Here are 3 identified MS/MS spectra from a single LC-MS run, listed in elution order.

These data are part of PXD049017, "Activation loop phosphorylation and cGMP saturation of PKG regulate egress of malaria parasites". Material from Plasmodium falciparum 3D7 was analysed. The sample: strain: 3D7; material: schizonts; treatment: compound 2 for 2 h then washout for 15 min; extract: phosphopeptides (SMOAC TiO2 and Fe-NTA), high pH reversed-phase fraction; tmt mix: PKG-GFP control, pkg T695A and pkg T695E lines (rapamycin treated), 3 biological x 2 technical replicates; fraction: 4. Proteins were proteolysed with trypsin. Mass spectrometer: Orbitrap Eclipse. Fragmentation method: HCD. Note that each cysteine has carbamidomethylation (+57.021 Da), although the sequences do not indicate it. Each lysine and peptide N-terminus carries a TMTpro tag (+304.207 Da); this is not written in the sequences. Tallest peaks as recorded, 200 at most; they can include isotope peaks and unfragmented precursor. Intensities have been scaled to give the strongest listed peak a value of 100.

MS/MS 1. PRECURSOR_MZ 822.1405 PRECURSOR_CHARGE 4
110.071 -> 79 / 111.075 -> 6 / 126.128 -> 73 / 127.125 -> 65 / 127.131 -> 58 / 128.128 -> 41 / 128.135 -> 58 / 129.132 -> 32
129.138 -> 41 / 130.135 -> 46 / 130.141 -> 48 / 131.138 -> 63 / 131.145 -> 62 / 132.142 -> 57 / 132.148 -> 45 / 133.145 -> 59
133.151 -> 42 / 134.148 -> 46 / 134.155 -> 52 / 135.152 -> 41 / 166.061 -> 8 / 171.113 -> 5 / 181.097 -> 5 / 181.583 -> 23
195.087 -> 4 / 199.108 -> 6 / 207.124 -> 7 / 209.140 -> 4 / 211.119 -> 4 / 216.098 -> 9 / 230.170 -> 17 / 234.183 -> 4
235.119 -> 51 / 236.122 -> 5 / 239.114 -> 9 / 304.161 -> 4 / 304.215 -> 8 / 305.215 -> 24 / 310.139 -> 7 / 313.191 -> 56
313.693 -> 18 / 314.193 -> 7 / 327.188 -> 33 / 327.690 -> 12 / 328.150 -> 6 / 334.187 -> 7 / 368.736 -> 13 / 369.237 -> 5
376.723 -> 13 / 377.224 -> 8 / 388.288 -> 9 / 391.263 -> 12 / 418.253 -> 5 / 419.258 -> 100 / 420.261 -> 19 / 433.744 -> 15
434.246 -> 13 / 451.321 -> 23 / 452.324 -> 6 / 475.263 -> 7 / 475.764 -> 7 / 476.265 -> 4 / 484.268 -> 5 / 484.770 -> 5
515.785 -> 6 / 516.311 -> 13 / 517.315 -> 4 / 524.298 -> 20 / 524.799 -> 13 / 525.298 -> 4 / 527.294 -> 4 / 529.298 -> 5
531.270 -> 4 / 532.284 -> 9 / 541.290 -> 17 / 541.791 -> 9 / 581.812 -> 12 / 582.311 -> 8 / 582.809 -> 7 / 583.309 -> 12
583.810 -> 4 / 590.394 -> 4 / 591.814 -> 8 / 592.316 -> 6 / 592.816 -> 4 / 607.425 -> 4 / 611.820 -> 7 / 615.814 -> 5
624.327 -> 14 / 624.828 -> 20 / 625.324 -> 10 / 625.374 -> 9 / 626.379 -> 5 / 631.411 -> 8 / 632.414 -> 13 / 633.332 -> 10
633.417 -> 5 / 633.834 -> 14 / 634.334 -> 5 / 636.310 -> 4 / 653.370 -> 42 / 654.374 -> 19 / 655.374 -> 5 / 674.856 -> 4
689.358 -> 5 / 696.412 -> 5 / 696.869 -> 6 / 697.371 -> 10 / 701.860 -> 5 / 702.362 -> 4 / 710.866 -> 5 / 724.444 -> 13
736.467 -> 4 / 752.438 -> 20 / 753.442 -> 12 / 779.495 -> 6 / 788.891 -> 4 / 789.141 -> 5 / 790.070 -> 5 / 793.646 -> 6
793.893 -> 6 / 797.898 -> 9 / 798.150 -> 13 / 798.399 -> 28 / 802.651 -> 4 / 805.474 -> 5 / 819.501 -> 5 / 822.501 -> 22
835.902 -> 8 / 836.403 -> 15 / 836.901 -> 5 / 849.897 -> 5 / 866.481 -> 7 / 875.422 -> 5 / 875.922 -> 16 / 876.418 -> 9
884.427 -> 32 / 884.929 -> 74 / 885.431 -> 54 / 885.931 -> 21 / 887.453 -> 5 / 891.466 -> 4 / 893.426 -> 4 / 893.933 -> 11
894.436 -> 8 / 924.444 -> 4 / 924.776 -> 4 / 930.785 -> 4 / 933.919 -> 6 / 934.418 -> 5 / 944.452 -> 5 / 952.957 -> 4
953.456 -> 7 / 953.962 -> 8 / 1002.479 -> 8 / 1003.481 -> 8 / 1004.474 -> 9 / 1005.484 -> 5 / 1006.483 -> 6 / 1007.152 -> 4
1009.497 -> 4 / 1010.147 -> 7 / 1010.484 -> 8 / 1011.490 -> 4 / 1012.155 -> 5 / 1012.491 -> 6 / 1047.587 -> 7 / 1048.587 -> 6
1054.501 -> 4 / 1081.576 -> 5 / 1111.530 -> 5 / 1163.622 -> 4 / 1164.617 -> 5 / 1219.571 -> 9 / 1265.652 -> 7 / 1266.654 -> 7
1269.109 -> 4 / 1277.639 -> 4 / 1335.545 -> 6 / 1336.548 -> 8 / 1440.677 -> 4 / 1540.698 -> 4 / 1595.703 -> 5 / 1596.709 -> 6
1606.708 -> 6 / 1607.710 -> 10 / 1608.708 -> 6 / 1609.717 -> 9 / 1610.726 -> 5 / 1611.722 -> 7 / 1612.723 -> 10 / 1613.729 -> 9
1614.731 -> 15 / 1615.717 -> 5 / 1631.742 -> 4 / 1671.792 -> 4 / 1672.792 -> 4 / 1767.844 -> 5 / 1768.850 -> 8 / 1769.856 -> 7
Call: NPHVNTNTTHPTEYDDNNT[+79.9663]ERK
Assignment confidence: confident
PTMs: phosphorylation on T19
Measured neutral mass: 3284.533 Da
Order taken from the database: T9-H10, P11-T19
Fragment ions: y1 = 451.321, y2 = 607.425, y2 2+ = 304.215, y3 = 736.467, y3 2+ = 368.736, b1 = 419.258, b2 = 516.311, b3 = 653.370, b3 2+ = 327.188, b4 = 752.438, b4 2+ = 376.723, b5 = 866.481, b5 2+ = 433.744, b6 2+ = 484.268, b7 = 1081.576, b7 2+ = 541.290, b8 2+ = 591.814, b10 2+ = 710.866, y2-NH3 = 590.394, y4-H3PO4 = 819.501, y6-H3PO4 = 1047.587, y6-H3PO4 2+ = 524.298, y7-H3PO4 2+ = 581.812, y8-H3PO4 = 1277.639, y11-H3PO4 2+ = 835.902, y12-H3PO4 = 1767.844, y12-H3PO4 2+ = 884.427, y13-H3PO4 2+ = 952.957, b6-H2O 2+ = 475.263, b7-H2O 2+ = 532.284, b8-H2O = 1164.617, b9-H2O = 1265.652, b9-H2O 2+ = 633.332, b10-H2O 2+ = 701.860, b15-H2O 2+ = 1004.474, a1 = 391.263, a3 = 625.374, a4 = 724.444, internal-PT-CO = 171.113, internal-PT-H2O = 181.097, internal-PT = 199.108, internal-PH-CO = 207.124, internal-TH-CO = 211.119, internal-NT = 216.098, internal-PH = 235.119, internal-TH = 239.114, internal-PTE-H2O = 310.139, internal-PTE = 328.150, internal-PHV = 334.187, imm. H = 110.071, whole tag = 305.215, reporter = 126.128, reporter = 127.125, reporter = 127.131, reporter = 128.128, reporter = 128.135, reporter = 129.132, reporter = 129.138, reporter = 130.135, reporter = 130.141, reporter = 131.138, reporter = 131.145, reporter = 132.142, reporter = 132.148, reporter = 133.145, reporter = 133.151, reporter = 134.148, reporter = 134.155, reporter = 135.152, imm. H M+1 = 111.075, internal-PH M+1 = 236.122, b3 2+ M+1 = 327.690, y3 2+ M+1 = 369.237, b4 2+ M+1 = 377.224, b1 M+1 = 420.261, b5 2+ M+1 = 434.246, y1 M+1 = 452.324, b6-H2O 2+ M+1 = 475.764, b6-H2O 2+ M+2 = 476.265, b6 2+ M+1 = 484.770, b2 M+1 = 517.315, y6-H3PO4 2+ M+1 = 524.799, y6-H3PO4 2+ M+2 = 525.298, b7 2+ M+1 = 541.791, y7-H3PO4 2+ M+1 = 582.311, y7-H3PO4 2+ M+2 = 582.809, b8 2+ M+1 = 592.316, b8 2+ M+2 = 592.816, a3 M+1 = 626.379, b9-H2O 2+ M+1 = 633.834, b9-H2O 2+ M+2 = 634.334, b3 M+1 = 654.374, b3 M+2 = 655.374, b10-H2O 2+ M+1 = 702.362, b4 M+1 = 753.442, y11-H3PO4 2+ M+1 = 836.403, y11-H3PO4 2+ M+2 = 836.901, y13-H3PO4 2+ M+1 = 953.456, y13-H3PO4 2+ M+2 = 953.962, y6-H3PO4 M+1 = 1048.587, b9-H2O M+1 = 1266.654, y12-H3PO4 M+1 = 1768.850, y12-H3PO4 M+2 = 1769.856

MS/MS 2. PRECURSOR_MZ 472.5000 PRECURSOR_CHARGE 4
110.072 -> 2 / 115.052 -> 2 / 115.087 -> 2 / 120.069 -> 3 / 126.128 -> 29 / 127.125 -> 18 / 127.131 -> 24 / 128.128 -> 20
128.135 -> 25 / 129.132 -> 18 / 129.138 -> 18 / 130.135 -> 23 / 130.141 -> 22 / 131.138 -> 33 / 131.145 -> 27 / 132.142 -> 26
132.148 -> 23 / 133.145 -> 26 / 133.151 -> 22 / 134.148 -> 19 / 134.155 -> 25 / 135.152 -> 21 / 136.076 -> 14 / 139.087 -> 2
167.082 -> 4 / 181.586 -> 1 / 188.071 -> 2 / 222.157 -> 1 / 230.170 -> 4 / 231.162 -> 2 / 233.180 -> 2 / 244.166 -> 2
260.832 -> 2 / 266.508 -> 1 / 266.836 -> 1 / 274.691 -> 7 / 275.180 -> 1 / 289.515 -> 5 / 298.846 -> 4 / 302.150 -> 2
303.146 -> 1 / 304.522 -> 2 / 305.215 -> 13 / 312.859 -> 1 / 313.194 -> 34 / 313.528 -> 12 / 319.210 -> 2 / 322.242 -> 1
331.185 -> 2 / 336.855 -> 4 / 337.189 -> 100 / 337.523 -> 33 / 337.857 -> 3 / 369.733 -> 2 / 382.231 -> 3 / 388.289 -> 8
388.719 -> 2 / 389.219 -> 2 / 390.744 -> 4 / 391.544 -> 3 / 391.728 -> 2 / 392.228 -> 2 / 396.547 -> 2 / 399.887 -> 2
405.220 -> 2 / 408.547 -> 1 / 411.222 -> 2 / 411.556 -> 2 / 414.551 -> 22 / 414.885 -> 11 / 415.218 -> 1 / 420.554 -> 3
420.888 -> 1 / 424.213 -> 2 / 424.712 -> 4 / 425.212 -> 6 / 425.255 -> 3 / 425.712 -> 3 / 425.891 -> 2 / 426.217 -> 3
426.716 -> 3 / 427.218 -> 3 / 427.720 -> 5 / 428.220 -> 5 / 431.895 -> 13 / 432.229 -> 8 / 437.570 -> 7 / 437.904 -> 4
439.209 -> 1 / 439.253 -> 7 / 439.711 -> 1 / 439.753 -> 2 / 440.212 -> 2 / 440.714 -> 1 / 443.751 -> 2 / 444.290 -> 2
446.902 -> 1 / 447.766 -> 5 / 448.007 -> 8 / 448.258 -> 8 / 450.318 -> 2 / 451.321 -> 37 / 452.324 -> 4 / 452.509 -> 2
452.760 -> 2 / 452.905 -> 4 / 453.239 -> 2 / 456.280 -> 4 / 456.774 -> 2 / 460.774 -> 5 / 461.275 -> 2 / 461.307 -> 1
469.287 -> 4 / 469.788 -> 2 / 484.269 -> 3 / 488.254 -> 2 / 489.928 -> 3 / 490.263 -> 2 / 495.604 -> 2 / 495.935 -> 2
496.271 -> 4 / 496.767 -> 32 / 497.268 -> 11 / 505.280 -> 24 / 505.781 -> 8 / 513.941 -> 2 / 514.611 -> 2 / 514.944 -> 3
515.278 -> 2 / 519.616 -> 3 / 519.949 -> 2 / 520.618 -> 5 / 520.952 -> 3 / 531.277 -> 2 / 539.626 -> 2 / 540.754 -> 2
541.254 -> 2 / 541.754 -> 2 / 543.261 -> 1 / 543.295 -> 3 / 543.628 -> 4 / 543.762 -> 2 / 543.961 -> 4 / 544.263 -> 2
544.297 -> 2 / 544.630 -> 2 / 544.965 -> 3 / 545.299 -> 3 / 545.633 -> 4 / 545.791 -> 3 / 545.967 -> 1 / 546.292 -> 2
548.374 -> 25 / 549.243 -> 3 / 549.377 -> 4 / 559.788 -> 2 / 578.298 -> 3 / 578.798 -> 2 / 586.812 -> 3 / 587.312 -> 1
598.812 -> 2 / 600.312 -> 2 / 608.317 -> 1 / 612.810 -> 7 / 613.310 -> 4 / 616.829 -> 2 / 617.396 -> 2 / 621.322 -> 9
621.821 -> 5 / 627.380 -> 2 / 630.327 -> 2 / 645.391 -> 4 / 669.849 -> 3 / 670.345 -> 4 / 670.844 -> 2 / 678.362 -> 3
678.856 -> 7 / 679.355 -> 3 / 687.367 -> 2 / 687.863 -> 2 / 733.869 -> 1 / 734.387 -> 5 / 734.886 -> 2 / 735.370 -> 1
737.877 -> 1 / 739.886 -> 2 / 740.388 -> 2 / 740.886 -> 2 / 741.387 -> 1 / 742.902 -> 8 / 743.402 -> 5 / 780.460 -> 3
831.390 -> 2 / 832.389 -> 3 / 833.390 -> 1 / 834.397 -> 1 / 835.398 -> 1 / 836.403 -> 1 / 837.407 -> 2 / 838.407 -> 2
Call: RYRNDYS[+79.9663]PK
Assignment confidence: confident
PTMs: phosphorylation on S7
Measured neutral mass: 1885.971 Da
Order taken from the database: Y2-R3
Fragment ions: y1 = 451.321, y2 = 548.374, y2 2+ = 274.691, b1 2+ = 231.162, b3 2+ = 390.744, b3 3+ = 260.832, b4 2+ = 447.766, b4 3+ = 298.846, b5 2+ = 505.280, b5 3+ = 337.189, b6 2+ = 586.812, b6 3+ = 391.544, y3-H3PO4 = 617.396, y4-H3PO4 = 780.460, b3-NH3 2+ = 382.231, b4-NH3 2+ = 439.253, b5-H2O 2+ = 496.271, b5-NH3 2+ = 496.767, b6-NH3 2+ = 578.298, b7-H3PO4 2+ = 621.322, b8-H3PO4 2+ = 669.849, parent-H3PO4 4+ = 448.007, internal-YRND = 549.243, imm. Y = 136.076, whole tag = 305.215, reporter = 126.128, reporter = 127.125, reporter = 127.131, reporter = 128.128, reporter = 128.135, reporter = 129.132, reporter = 129.138, reporter = 130.135, reporter = 130.141, reporter = 131.138, reporter = 131.145, reporter = 132.142, reporter = 132.148, reporter = 133.145, reporter = 133.151, reporter = 134.148, reporter = 134.155, reporter = 135.152, b5 3+ M+1 = 337.523, b5 3+ M+2 = 337.857, b4-NH3 2+ M+1 = 439.753, parent-H3PO4 4+ M+1 = 448.258, y1 M+1 = 452.324, b5-NH3 2+ M+1 = 497.268, b5 2+ M+1 = 505.781, y2 M+1 = 549.377, b6-NH3 2+ M+1 = 578.798, b6 2+ M+1 = 587.312, b7-H3PO4 2+ M+1 = 621.821, b8-H3PO4 2+ M+1 = 670.345, b8-H3PO4 2+ M+2 = 670.844

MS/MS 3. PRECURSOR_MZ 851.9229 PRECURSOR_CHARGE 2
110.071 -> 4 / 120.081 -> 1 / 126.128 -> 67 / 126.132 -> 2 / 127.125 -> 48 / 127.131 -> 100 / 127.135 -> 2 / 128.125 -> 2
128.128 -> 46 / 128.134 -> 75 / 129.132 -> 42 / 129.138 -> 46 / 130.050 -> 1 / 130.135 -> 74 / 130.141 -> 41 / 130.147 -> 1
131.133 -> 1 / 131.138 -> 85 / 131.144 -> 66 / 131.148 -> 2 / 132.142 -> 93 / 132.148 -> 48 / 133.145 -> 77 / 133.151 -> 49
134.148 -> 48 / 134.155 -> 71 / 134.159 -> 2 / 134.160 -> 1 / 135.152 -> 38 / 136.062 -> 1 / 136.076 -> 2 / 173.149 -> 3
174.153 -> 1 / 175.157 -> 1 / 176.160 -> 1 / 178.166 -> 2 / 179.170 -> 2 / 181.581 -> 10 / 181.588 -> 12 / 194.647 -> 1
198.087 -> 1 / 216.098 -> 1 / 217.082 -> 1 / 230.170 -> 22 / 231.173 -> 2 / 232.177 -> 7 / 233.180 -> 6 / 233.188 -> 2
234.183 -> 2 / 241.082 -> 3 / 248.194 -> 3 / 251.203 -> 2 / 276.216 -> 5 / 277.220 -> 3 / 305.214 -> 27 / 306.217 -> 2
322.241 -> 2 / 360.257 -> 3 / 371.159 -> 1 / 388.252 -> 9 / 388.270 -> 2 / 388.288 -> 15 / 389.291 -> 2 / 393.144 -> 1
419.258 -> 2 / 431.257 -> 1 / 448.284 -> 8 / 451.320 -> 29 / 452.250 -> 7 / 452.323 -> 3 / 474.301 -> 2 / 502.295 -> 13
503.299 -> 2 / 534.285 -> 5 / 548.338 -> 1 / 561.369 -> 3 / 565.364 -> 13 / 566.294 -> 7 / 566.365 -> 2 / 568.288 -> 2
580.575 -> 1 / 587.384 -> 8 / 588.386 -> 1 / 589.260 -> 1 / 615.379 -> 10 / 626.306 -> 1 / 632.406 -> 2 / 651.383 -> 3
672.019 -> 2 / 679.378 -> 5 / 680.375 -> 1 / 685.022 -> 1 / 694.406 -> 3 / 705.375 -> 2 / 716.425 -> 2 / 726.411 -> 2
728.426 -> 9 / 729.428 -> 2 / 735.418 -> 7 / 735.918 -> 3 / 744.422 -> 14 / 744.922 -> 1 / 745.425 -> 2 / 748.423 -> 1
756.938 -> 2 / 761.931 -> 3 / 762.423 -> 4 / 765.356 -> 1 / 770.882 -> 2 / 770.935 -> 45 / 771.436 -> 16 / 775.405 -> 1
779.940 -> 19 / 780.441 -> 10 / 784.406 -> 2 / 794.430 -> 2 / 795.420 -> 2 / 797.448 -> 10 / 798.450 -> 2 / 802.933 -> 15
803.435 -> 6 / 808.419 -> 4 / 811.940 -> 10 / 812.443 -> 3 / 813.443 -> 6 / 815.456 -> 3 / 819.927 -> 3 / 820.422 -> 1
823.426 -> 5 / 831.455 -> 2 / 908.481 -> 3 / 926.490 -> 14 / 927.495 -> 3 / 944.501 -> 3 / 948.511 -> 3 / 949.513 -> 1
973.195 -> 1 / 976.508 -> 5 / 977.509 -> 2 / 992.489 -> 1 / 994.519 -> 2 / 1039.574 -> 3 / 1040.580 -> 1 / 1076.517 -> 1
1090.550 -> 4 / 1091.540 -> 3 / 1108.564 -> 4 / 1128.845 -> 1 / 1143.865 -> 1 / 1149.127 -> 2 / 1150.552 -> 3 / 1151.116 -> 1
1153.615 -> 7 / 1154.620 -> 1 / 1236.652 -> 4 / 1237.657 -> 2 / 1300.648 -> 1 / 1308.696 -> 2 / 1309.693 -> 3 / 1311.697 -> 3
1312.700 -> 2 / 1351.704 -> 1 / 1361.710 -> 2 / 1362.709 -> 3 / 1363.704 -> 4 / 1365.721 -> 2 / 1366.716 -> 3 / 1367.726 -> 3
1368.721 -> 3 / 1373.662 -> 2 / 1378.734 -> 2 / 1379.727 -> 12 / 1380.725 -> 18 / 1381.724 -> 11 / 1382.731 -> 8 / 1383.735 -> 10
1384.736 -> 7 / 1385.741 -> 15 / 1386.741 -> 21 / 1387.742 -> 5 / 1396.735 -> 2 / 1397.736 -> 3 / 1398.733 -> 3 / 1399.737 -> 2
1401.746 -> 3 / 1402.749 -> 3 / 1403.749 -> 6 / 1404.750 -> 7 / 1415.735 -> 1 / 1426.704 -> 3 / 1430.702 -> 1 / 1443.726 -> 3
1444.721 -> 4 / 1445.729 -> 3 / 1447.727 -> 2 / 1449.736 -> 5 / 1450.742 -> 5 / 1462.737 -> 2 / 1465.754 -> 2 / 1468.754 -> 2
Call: M[+15.9949]NIES[+79.9663]YNK
Assignment confidence: confident
PTMs: oxidation on M1 and phosphorylation on S5
Measured neutral mass: 1701.831 Da
Order taken from the database: none
Fragment ions: y1 = 451.320, y2 = 565.364, y3 = 728.426, y7 2+ = 626.306, b1 = 452.250, b2 = 566.294, b3 = 679.378, b4 = 808.419, y2-NH3 = 548.338, y4-H3PO4 = 797.448, y5-H3PO4 = 926.490, y6-H3PO4 = 1039.574, y7-H3PO4 = 1153.615, b2-CH4SO = 502.295, b3-CH4SO = 615.379, b4-CH4SO = 744.422, a3 = 651.383, parent-H3PO4 2+ = 802.933, parent-CH4SO 2+ = 819.927, imm. Y = 136.076, whole tag = 305.214, reporter = 126.128, reporter = 126.132, reporter = 127.125, reporter = 127.131, reporter = 127.135, reporter = 128.125, reporter = 128.128, reporter = 128.134, reporter = 129.132, reporter = 129.138, reporter = 130.135, reporter = 130.141, reporter = 130.147, reporter = 131.133, reporter = 131.138, reporter = 131.144, reporter = 131.148, reporter = 132.142, reporter = 132.148, reporter = 133.145, reporter = 133.151, reporter = 134.148, reporter = 134.155, reporter = 134.159, reporter = 134.160, reporter = 135.152, whole tag M+1 = 306.217, y1 M+1 = 452.323, b2-CH4SO M+1 = 503.299, y2 M+1 = 566.365, b3 M+1 = 680.375, y3 M+1 = 729.428, b4-CH4SO M+1 = 745.425, y4-H3PO4 M+1 = 798.450, parent-H3PO4 2+ M+1 = 803.435, parent-CH4SO 2+ M+1 = 820.422, y5-H3PO4 M+1 = 927.495, y6-H3PO4 M+1 = 1040.580, y7-H3PO4 M+1 = 1154.620